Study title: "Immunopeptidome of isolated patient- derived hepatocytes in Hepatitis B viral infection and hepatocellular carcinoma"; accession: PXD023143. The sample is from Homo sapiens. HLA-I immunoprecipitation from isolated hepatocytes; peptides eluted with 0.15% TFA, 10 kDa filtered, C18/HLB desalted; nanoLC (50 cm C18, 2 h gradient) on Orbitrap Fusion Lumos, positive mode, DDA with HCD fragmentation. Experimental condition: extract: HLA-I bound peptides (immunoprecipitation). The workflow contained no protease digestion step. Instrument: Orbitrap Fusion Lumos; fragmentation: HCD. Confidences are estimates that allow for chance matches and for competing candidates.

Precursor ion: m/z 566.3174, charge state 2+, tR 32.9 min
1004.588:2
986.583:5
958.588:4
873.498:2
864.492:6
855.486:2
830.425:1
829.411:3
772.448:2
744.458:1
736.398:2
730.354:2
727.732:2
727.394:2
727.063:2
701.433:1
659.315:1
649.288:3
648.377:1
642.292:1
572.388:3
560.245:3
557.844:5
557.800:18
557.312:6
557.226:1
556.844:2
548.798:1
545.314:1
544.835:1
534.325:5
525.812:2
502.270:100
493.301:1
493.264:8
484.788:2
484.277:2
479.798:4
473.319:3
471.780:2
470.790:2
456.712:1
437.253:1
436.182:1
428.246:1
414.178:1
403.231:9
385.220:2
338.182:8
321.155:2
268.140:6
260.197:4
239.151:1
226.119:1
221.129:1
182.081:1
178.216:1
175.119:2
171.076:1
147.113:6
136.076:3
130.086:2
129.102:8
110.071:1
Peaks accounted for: 147.113 y1, 473.319 y4, 572.388 y5, 701.433 y6, 864.492 y7, 268.140 b2, 560.245 b4, 659.315 b5, 730.354 b6, 493.264 b8++, 129.102 y1-H2O, 130.086 y1-NH3, 414.178 b3-NH3, 642.292 b5-NH3, 321.155 b5-H2O++, 557.312 p-H2O++, 557.800 p-NH3++, 136.076 imm. Y
Peptide: [Gln->pyro-Glu]-QRYEVAVRK
Match probability: 99%
Close rivals: none in contention
Mods: cyclisation to pyroglutamate on the N-terminus
Monoisotopic mass: 1130.6196 Da
Error: +0.5 ppm
Matched intensity: 28%
Cleavages seen: 6 of 8
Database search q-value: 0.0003
Source protein: Peroxisomal acyl-coenzyme A oxidase 1 (ACOX1, Q15067)
Precursor neutral mass: 1130.620 Da
Stretches of unproven order: Q1-R2, V7-R8